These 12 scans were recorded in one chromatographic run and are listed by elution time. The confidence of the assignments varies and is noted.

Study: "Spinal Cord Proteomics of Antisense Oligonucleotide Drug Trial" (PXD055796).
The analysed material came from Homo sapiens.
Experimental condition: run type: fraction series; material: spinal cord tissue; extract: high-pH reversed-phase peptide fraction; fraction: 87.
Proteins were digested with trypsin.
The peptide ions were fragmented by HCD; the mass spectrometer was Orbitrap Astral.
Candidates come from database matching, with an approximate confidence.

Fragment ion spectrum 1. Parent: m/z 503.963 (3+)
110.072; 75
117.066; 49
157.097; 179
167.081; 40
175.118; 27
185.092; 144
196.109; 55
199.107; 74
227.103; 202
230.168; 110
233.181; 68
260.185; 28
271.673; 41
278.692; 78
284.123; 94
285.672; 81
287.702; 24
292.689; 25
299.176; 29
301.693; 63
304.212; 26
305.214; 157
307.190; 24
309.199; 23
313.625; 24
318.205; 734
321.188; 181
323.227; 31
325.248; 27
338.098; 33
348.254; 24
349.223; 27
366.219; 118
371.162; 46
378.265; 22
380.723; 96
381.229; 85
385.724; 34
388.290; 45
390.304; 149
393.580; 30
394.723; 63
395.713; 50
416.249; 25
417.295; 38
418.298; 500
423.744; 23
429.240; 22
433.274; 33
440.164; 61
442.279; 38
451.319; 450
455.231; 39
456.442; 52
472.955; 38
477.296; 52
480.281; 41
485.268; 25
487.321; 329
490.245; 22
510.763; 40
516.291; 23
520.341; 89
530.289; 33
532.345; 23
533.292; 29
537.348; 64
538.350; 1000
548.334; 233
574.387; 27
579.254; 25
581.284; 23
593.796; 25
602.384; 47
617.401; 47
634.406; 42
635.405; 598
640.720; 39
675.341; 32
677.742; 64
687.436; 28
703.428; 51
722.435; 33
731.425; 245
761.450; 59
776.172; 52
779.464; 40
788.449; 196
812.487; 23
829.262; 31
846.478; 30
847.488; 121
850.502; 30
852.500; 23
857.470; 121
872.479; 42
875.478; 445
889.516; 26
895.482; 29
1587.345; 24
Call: (tmtpro)-LSPEGSPSK(tmtpro) (very high)
Explained peaks: 157.097: internal SP-CO, 167.081: internal SP-H2O, 185.092: internal SP, 199.107: internal PE-CO, 227.103: internal PE, 284.123: internal PEG, 305.214: whole tag, 309.199: y3-H2O^2, 318.205: y3^2, 381.229: y5-H2O^2, 390.304: a1, 418.298: b1, 451.319: y1, 487.321: b2-H2O, 520.341: y2-H2O, 538.350: y2, 574.387: a3, 602.384: b3, 617.401: y3-H2O, 635.405: y3, 703.428: a4, 722.435: y4, 731.425: b4, 761.450: y5-H2O, 779.464: y5, 788.449: b5, 847.488: a6, 857.470: b6-H2O, 875.478: b6

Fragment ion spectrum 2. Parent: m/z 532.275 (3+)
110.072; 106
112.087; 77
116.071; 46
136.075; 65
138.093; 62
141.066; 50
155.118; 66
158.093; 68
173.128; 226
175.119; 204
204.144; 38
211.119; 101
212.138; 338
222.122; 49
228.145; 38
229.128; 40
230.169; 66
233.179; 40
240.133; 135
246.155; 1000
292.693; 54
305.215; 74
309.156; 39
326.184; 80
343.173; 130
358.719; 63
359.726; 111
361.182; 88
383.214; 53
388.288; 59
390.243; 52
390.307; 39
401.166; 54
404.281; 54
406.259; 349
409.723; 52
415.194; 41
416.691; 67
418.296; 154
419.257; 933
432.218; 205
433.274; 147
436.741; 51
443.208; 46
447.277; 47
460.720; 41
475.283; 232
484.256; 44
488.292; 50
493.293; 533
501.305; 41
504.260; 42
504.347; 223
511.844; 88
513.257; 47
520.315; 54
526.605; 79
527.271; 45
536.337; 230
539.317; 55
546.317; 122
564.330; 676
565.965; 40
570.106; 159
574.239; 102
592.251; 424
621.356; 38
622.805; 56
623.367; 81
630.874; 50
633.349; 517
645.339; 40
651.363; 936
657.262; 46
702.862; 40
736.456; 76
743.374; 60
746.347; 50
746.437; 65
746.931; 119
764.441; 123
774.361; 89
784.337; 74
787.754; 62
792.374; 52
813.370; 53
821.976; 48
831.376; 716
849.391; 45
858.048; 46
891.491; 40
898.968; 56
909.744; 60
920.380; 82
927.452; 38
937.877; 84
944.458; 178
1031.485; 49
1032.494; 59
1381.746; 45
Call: (tmtpro)-TSASIGS(-h2o)LC(cam)ADAR (high)
Explained peaks: 112.087: imm. R-NH3, 158.093: y1-NH3, 175.119: y1, 222.122: internal IGS(-h2o)-H2O, 228.145: y2-H2O, 229.128: y2-NH3, 240.133: internal IGS(-h2o), 246.155: y2, 305.215: whole tag, 343.173: y3-H2O, 361.182: y3, 406.259: b1, 415.194: y4-NH3, 432.218: y4, 475.283: b2-H2O, 493.293: b2, 526.605: prec-NH3^3, 536.337: a3, 546.317: b3-H2O, 564.330: b3, 574.239: y5-H2O, 592.251: y5, 623.367: a4, 633.349: b4-H2O, 651.363: b4, 736.456: a5, 746.437: b5-H2O, 764.441: b5, 774.361: y7, 813.370: y8-H2O, 831.376: y8, 944.458: y9, 1031.485: y10, 1032.494: y10 isotope

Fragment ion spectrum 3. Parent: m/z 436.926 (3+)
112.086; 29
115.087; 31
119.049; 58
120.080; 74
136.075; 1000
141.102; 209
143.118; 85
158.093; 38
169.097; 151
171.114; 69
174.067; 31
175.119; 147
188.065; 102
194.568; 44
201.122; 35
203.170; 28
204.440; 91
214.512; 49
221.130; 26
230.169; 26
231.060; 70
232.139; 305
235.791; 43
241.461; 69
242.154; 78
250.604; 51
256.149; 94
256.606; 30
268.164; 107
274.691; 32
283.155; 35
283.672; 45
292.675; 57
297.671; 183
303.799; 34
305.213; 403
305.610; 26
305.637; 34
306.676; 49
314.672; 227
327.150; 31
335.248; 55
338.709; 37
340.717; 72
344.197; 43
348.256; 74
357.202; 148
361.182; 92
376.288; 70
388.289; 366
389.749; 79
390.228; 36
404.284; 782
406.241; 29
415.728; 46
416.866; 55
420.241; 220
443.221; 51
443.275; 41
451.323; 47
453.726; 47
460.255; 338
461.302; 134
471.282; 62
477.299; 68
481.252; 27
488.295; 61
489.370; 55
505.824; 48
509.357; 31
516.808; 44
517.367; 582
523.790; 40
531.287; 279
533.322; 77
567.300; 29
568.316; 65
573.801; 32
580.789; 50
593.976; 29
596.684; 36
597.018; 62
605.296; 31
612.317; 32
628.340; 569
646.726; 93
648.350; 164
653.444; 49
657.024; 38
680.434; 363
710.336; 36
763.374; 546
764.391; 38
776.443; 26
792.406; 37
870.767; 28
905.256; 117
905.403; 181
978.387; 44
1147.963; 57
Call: (tmtpro)-VIYPAVEGR picked at isotope +1 (very high)
Explained peaks: 112.086: imm. R-NH3, 136.075: imm. Y, 141.102: internal PA-CO, 143.118: internal AV-CO, 158.093: y1-NH3, 169.097: internal PA, 171.114: internal AV, 175.119: y1, 232.139: y2, 268.164: internal PAV, 305.213: whole tag, 314.672: y6^2, 361.182: y3, 376.288: a1, 404.284: b1, 443.221: y4-NH3, 460.255: y4, 489.370: a2, 517.367: b2, 531.287: y5, 628.340: y6, 680.434: b3

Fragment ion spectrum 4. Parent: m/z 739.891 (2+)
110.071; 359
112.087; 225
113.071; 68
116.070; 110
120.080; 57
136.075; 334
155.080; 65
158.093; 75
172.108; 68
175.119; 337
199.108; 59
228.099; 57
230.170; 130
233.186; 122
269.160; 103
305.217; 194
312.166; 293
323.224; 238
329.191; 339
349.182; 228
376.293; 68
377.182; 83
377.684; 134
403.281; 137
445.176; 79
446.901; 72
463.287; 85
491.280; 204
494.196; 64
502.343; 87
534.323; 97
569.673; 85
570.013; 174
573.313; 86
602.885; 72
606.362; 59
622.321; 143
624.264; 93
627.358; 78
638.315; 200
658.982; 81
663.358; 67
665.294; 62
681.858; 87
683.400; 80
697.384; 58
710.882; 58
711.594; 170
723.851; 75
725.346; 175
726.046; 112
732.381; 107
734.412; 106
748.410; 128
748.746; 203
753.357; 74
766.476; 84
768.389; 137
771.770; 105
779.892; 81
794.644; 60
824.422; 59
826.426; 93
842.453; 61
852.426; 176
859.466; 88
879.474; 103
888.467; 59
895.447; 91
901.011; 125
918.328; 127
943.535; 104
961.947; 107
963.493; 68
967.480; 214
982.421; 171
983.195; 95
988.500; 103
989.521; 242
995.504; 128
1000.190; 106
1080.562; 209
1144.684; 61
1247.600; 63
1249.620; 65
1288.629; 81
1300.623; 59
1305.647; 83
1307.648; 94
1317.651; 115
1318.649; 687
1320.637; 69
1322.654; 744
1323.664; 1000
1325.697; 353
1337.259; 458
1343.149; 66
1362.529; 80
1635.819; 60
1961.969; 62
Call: (tmtpro)-GEMMVGGLAPGR (moderate)
Explained peaks: 112.087: imm. R-NH3, 158.093: y1-NH3, 175.119: y1, 312.166: y3-NH3, 329.191: y3, 463.287: a2, 491.280: b2, 622.321: b3, 627.358: y7, 753.357: b4, 852.426: b5, 988.500: y10

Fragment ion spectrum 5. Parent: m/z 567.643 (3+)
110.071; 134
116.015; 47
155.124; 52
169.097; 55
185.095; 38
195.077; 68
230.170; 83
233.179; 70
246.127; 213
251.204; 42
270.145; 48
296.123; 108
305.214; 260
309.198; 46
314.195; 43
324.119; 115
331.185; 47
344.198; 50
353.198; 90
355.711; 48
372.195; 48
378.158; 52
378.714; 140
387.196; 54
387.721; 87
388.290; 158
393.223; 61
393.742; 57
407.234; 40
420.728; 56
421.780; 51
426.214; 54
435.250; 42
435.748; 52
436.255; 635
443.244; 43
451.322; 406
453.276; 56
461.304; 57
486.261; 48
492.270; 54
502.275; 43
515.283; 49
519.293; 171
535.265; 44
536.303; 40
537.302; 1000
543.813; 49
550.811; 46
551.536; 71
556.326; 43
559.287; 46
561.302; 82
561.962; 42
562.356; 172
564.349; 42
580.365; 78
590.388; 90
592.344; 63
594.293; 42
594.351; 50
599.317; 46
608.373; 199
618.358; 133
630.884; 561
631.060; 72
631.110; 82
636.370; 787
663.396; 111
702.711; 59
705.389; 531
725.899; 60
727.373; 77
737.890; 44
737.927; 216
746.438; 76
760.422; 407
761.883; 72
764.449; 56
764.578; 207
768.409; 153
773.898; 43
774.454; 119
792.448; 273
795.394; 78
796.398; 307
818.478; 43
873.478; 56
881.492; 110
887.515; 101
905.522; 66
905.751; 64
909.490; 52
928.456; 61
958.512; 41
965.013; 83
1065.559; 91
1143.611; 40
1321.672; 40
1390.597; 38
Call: (tmtpro)-MTVC(cam)LET(-h2o)EK(tmtpro) (moderate); else (tmtpro)-MTVC(cam)LE(-h2o)TEK(tmtpro) (very low); else (tmtpro)-MTVC(cam)LETE(-h2o)K(tmtpro) (very low)
The peaks do not settle the modification site.
Explained peaks (top candidate): 305.214: whole tag, 387.721: y4-H2O^2, 436.255: b1, 451.322: y1, 519.293: b2-H2O, 537.302: b2, 561.962: prec-NH3^3, 562.356: y2-H2O, 580.365: y2, 608.373: a3, 618.358: b3-H2O, 636.370: b3, 663.396: y3, 768.409: a4, 792.448: y4, 796.398: b4, 881.492: a5, 887.515: y5-H2O, 905.522: y5, 909.490: b5, 1065.559: y6

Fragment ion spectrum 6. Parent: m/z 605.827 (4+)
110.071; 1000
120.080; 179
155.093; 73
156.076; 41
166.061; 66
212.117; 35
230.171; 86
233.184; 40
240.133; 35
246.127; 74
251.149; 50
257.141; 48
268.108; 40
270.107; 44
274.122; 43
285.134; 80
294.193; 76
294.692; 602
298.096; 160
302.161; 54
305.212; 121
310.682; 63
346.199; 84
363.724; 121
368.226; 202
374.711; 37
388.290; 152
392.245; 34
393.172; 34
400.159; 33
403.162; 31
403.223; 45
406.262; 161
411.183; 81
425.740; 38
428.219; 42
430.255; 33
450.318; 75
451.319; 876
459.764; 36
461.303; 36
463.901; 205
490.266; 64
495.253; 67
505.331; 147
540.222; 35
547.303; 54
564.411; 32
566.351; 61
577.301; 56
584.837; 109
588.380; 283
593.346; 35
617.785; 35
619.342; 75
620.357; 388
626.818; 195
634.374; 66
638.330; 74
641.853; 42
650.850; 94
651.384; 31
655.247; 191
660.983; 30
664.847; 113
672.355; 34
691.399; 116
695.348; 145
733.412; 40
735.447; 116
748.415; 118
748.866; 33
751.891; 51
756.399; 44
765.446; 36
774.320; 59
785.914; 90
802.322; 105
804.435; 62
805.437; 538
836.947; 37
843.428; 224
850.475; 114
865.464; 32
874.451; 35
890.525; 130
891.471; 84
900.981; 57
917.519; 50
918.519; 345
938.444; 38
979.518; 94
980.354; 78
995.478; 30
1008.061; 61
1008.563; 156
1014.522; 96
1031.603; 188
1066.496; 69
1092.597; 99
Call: (tmtpro)-TVDAGGLIHC(cam)IEDFHK(tmtpro) (very high)
Explained peaks: 110.071: imm. H, 120.080: imm. F, 246.127: internal C(cam)I-CO, 251.149: internal IH, 257.141: internal FH-CO, 274.122: internal C(cam)I, 285.134: internal FH, 294.692: y2^2, 298.096: internal HC(cam), 305.212: whole tag, 368.226: y3^2, 400.159: internal DFH, 403.162: internal C(cam)IE, 406.262: b1, 411.183: internal IHC(cam), 425.740: y4^2, 451.319: y1, 463.901: y8^3, 490.266: y5^2, 505.331: b2, 540.222: internal HC(cam)IE, 577.301: y12^3, 584.837: b9^2, 588.380: y2, 620.357: b3, 626.818: y7^2, 664.847: b10^2, 672.355: y15^3, 691.399: b4, 695.348: y8^2, 735.447: y3, 748.415: b5, 751.891: y9^2, 785.914: b12^2, 805.437: b6, 836.947: y11^2, 843.428: b13^2, 850.475: y4, 890.525: a7, 900.981: y13^2, 918.519: b7, 979.518: y5, 1031.603: b8, 1092.597: y6

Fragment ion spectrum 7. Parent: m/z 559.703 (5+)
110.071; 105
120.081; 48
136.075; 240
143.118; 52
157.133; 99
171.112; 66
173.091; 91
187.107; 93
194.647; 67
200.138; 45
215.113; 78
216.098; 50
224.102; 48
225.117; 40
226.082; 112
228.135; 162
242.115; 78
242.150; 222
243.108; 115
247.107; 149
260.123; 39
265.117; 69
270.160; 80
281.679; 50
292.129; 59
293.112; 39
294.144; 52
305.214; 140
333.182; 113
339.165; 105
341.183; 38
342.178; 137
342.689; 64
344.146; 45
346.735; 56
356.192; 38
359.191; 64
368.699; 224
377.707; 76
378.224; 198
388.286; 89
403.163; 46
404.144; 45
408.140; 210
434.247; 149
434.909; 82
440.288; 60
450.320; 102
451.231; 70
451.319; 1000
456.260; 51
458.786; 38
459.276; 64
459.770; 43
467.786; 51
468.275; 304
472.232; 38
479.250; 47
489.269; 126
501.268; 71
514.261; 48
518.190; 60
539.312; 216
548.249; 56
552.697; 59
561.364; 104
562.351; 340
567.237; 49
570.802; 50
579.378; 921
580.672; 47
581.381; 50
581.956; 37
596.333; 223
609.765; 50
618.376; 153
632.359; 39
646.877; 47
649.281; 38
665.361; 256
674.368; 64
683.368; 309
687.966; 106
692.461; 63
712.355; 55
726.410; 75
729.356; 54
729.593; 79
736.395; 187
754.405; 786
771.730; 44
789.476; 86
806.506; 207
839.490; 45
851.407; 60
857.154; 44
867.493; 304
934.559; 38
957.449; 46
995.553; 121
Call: (tmtpro)-YAGSALQYEDVSTAVQNLQK(tmtpro) picked at isotope +1 (very high)
Explained peaks: 136.075: imm. Y, 143.118: internal AV-CO, 171.112: internal AV, 173.091: internal TA, 187.107: internal VS, 200.138: internal VQ-CO, 215.113: internal QN-CO, 216.098: internal AGS, 228.135: internal VQ, 242.115: internal STA-H2O, 242.150: internal LQ, 243.108: internal QN, 260.123: internal STA, 265.117: internal YE-CO, 281.679: y2-NH3^2, 292.129: internal QY, 293.112: internal YE, 305.214: whole tag, 342.178: internal VQN, 344.146: internal EDV, 346.735: y3^2, 356.192: internal QNL, 359.191: internal VSTA, 408.140: internal YED, 440.288: a1, 451.319: y1, 459.276: y5-NH3^2, 467.786: y5^2, 468.275: b1, 539.312: b2, 561.364: y2-H2O, 562.351: y2-NH3, 579.378: y2, 596.333: b3, 646.877: y9^2, 665.361: b4-H2O, 683.368: b4, 692.461: y3, 726.410: a5, 736.395: b5-H2O, 754.405: b5, 789.476: y4-NH3, 806.506: y4, 839.490: a6, 867.493: b6, 934.559: y5, 995.553: b7

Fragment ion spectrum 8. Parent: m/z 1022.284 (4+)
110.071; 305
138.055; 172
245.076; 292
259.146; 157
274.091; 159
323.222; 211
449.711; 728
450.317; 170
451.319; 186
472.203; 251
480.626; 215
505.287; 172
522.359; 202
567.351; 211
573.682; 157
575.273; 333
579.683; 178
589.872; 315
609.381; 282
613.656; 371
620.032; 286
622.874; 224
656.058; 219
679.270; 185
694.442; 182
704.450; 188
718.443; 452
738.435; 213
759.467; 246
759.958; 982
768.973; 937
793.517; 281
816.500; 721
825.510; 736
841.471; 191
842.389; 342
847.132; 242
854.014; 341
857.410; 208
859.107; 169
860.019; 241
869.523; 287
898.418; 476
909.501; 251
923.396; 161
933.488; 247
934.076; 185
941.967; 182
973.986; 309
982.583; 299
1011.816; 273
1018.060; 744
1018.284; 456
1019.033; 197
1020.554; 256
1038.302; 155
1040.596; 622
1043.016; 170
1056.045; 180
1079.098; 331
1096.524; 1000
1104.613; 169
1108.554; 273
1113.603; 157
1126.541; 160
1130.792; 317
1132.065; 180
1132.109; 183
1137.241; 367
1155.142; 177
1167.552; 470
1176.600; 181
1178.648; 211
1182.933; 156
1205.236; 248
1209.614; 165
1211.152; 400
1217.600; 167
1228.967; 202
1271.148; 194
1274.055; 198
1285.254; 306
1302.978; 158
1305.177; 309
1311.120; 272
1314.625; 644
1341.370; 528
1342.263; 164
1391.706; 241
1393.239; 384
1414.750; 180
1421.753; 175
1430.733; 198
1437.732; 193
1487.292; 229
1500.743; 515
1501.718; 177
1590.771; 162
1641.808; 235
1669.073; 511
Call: (tmtpro)-K(tmtpro)LQAETGVTISQVDEETFSVFAPTPSAMHEAR picked at isotope +1 (high)
Explained peaks: 110.071: imm. H, 449.711: y8^2, 472.203: internal QVDE, 575.273: y11-H2O^2, 589.872: b5^2, 718.443: b8^2, 759.958: b9-H2O^2, 768.973: b9^2, 816.500: b10-H2O^2, 825.510: b10^2, 860.019: b11-H2O^2, 898.418: y8, 982.583: b13^2, 1096.524: y10, 1104.613: b15^2, 1167.552: y11, 1211.152: b17-NH3^2, 1314.625: y12, 1500.743: y14

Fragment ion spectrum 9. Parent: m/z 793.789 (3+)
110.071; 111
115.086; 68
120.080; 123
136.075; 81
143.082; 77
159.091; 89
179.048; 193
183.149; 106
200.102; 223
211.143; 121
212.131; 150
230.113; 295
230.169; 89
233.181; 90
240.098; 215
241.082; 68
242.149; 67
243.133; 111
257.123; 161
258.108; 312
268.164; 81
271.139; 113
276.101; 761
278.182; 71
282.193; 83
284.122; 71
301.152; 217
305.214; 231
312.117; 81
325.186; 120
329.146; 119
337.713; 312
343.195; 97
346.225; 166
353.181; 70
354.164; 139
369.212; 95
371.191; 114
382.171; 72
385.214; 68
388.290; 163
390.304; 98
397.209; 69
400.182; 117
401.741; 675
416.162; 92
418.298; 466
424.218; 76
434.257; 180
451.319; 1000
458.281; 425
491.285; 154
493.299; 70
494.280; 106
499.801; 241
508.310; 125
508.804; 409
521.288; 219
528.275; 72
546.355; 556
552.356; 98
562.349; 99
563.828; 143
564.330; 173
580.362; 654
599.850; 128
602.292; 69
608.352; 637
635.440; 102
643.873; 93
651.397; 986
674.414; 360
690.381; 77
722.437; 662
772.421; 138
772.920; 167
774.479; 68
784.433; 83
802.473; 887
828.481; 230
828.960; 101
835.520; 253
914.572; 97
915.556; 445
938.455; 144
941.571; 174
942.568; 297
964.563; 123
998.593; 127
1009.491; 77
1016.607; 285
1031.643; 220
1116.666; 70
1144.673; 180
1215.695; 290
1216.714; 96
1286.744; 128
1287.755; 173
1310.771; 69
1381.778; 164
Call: (tmtpro)-LQQQLTQAAQELAAEK(tmtpro) picked at isotope +1 (very high)
Explained peaks: 271.139: internal QAA, 301.152: internal TQA, 305.214: whole tag, 325.186: internal QLT-H2O, 329.146: internal AQE, 343.195: internal QLT, 353.181: internal QEL-H2O, 371.191: internal QEL, 390.304: a1, 400.182: internal AAQE, 418.298: b1, 451.319: y1, 546.355: b2, 562.349: y2-H2O, 580.362: y2, 651.397: y3, 674.414: b3, 722.437: y4, 774.479: a4, 802.473: b4, 835.520: y5, 915.556: b5, 964.563: y6, 998.593: b6-H2O, 1016.607: b6, 1116.666: a7, 1144.673: b7, 1215.695: b8, 1286.744: b9, 1287.755: b9 isotope

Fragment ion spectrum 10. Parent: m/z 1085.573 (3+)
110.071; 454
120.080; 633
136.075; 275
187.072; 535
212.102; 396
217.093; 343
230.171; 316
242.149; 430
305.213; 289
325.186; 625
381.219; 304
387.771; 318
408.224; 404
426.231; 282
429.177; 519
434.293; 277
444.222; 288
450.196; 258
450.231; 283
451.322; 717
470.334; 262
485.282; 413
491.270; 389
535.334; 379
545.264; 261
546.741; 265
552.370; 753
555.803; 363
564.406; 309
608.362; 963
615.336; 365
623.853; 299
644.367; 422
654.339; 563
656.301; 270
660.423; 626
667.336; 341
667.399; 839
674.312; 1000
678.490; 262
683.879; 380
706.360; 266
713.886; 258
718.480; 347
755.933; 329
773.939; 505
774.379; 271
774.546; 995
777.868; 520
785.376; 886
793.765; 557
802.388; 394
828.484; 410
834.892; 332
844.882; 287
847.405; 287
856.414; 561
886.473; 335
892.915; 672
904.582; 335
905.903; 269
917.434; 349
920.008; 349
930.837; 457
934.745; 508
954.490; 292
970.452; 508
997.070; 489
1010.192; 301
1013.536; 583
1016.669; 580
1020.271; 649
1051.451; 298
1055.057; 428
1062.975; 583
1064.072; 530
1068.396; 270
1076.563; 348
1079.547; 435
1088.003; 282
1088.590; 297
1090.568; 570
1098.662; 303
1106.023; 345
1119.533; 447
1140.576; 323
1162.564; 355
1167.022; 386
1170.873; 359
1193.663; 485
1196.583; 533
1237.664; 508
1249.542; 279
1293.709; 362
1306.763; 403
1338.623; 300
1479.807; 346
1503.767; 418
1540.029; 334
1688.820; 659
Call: (tmtpro)-YDAMALGNHEFDNGVEGLIEPLLK(tmtpro) picked at isotope +1 (high)
Explained peaks: 110.071: imm. H, 120.080: imm. F, 136.075: imm. Y, 242.149: internal ALG, 305.213: whole tag, 387.771: y4^2, 434.293: y1-NH3, 451.322: y1, 564.406: y2, 654.339: b3, 774.546: y4, 785.376: b4, 834.892: b12^2, 856.414: b5, 1016.669: y6, 1062.975: b17^2, 1079.547: prec-NH3^3, 1119.533: b18^2, 1140.576: b8

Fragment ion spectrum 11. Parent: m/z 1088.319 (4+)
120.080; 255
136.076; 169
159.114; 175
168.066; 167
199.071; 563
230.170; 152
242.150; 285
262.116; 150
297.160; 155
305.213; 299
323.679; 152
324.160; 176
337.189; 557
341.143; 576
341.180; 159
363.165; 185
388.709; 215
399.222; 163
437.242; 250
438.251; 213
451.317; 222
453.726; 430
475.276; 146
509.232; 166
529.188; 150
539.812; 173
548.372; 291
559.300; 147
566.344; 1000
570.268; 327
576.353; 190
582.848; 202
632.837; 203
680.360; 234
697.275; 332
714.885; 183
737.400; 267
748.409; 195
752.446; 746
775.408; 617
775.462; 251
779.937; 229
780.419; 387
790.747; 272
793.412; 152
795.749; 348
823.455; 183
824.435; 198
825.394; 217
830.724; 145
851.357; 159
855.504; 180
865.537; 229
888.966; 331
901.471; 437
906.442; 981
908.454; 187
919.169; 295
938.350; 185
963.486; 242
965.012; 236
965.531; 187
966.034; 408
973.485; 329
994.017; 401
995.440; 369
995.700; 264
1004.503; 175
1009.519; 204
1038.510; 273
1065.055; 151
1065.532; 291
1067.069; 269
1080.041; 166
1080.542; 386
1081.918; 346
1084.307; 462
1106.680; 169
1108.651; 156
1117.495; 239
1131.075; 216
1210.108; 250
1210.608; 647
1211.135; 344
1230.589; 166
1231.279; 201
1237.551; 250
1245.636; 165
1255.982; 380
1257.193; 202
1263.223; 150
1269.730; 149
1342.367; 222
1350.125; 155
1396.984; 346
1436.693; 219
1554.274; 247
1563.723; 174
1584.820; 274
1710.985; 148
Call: (tmtpro)-EGHFMPPELLQSQFETLEPPAAPENFIQISVDK(tmtpro) picked at isotope +3 (high)
Explained peaks: 120.080: imm. F, 305.213: whole tag, 341.143: internal PEN, 363.165: internal SQF, 437.242: internal PPEL, 451.317: y1, 453.726: b5^2, 566.344: y2, 752.446: y4, 775.408: b4, 824.435: y12-NH3^2, 865.537: y5, 906.442: b5, 965.531: y15^2, 966.034: y15^2 isotope, 973.485: b14^2, 1080.041: b16-NH3^2, 1080.542: b16-NH3^2 isotope, 1106.680: y7

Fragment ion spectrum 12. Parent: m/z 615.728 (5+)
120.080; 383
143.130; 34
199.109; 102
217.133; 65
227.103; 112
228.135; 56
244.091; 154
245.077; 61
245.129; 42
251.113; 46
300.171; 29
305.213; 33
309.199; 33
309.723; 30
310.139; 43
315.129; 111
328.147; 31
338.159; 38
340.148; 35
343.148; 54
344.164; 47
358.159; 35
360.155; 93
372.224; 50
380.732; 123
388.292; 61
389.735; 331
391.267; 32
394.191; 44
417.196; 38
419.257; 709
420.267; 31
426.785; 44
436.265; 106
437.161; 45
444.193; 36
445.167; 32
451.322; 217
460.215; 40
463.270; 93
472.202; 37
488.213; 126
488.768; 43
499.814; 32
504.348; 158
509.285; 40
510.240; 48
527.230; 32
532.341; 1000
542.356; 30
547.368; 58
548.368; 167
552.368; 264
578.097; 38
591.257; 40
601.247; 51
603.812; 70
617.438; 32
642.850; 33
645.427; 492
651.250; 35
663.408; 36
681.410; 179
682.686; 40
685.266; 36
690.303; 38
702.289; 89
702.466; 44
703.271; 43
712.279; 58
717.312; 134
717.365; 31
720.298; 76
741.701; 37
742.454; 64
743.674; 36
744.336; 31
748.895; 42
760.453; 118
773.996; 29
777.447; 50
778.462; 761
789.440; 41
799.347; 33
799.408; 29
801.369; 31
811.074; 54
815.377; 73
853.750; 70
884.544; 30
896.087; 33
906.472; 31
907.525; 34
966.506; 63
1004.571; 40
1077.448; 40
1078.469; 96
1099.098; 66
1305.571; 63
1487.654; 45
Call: (tmtpro)-NLIPFDQMTIEDLNEAFPETK(tmtpro) picked at isotope +1 (high)
Explained peaks: 120.080: imm. F, 199.109: internal PE-CO, 217.133: internal PF-CO, 227.103: internal PE, 228.135: internal LN, 244.091: internal DQ, 245.077: internal ED, 245.129: internal PF, 305.213: whole tag, 310.139: internal PET-H2O, 315.129: internal NEA, 328.147: internal PET, 340.148: internal IED-H2O, 358.159: internal IED, 360.155: internal PFD, 380.732: y4-H2O^2, 389.735: y4^2, 391.267: a1, 419.257: b1, 451.322: y1, 463.270: y5^2, 472.202: internal EDLN, 488.213: internal PFDQ, 504.348: a2, 532.341: b2, 552.368: y2, 645.427: b3, 681.410: y3, 720.298: internal PFDQMT, 760.453: y4-H2O, 778.462: y4, 907.525: y5-H2O, 1004.571: b6